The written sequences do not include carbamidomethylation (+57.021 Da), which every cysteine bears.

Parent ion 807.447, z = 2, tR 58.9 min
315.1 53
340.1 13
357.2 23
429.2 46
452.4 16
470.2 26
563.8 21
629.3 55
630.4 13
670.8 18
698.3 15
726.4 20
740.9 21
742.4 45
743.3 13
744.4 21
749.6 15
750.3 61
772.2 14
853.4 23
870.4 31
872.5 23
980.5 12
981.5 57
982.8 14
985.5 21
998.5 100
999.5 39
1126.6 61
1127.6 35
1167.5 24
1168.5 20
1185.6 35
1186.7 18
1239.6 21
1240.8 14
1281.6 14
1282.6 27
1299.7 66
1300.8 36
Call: DSATLKQQLTVNPKA
Estimated confidence: 0.99
Modified residues: none
Elemental formula: C69H120N20O24
Monoisotopic mass: 1612.8784 Da
Matched intensity: 90%
Protein match: Uncharacterized protein C21B10.08c (SPBC21B10.08c, P78833)
Organism: Schizosaccharomyces pombe
Precursor neutral mass: 1612.879 Da
Ions assigned: y3 315.1, b4-H2O 357.2, y4 429.2, b5-H2O 470.2, y10^2 563.8, y6 629.3, y6 isotope 630.4, y12^2 670.8, b7-H2O 726.4, y14-H2O^2 740.9, y7 742.4, y7 isotope 743.3, b7 744.4, y14^2 750.3, y8-NH3 853.4, y8 870.4, b8 872.5, y9-H2O 980.5, y9-NH3 981.5, b9 985.5, y9 998.5, y9 isotope 999.5, y10 1126.6, y10 isotope 1127.6, b11-H2O 1167.5, b11 1185.6, b11 isotope 1186.7, y11 1239.6, b12-H2O 1281.6, b12-NH3 1282.6, b12 1299.7, b12 isotope 1300.8

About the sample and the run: The origin of the sample is Schizosaccharomyces pombe OY26. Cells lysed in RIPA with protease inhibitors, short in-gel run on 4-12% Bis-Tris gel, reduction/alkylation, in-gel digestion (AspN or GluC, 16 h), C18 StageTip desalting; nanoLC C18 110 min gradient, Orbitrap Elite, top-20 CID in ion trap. The sample: strain: oy26; material: whole cell lysate; extract: in-gel digest with AspN. Enzyme: Asp-N. Recorded with CID fragmentation (instrument: LTQ Orbitrap Elite). Fragment masses are of low resolution, good to about 0.5 m/z.